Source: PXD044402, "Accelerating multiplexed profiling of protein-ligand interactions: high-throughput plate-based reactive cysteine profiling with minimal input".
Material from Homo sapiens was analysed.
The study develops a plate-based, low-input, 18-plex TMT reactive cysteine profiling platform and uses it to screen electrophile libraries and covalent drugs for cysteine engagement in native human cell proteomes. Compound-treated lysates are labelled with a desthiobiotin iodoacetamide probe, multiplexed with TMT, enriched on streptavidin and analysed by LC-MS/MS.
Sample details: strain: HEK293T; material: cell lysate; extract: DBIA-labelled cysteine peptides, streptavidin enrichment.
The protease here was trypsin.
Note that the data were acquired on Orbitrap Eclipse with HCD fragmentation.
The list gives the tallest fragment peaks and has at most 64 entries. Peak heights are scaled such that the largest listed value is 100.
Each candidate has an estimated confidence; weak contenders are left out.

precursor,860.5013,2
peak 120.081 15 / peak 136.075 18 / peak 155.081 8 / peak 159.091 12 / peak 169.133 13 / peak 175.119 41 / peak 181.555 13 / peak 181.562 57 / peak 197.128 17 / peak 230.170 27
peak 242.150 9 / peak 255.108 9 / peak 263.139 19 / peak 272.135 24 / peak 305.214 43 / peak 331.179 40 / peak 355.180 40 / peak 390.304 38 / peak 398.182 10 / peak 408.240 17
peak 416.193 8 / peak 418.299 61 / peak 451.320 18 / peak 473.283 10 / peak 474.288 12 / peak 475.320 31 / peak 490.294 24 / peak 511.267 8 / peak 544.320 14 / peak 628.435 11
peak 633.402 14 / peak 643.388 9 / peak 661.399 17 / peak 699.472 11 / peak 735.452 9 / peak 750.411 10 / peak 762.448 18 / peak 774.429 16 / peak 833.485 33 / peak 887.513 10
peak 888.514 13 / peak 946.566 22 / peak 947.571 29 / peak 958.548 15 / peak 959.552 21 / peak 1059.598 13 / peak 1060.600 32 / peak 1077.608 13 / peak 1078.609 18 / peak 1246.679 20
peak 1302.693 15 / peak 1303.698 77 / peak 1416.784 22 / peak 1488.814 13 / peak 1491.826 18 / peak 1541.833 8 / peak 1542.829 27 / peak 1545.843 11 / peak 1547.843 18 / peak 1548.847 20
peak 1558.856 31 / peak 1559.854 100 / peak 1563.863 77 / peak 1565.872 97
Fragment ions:
175.12 → y1
473.28 → y4
544.32 → y5
643.39 → y6
774.43 → y7
887.51 → y8
958.55 → y9
1059.60 → y10
1302.69 → y12
418.30 → b1
475.32 → b2
661.40 → b3
762.45 → b4
833.49 → b5
946.57 → b6
1077.61 → b7
272.14 → y2-NH3
390.30 → a1
633.40 → a3
242.15 → internal-VAA
416.19 → internal-GWTA
159.09 → immonium W
305.21 → tag ion
Possible identities:
- (tmtpro)-LGWTALMVAAINR (confidence 0.99)
Molecular formula: C72[13C]7H131N19[15N]2O19S
Calculated monoisotopic mass: 1718.9826 Da
Precursor mass error: +3.1 ppm
Matched intensity: 32%
Cleavages seen: 10 of 12
Protein match: Mitochondrial disaggregase (CLPB, Q9H078)
Location: 166-178
Taxon: Homo sapiens
Precursor neutral mass: 1718.988 Da